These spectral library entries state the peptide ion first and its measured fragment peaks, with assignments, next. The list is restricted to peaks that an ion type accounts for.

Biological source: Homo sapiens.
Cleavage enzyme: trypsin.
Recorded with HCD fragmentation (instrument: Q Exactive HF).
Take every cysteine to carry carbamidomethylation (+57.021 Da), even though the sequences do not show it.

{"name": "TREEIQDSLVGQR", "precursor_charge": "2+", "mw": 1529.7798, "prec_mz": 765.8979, "msms": {"175.12": [22, "y1"], "241.13": [14, "b2-NH3"], "343.17": [14, "y3-NH3"], "659.38": [100, "y6"], "757.39": [45, "b6"], "872.41": [73, "b7"], "1015.55": [14, "y9"], "1144.60": [21, "y10"], "1171.60": [22, "b10"], "1273.65": [16, "y11"]}}
Match probability: 99%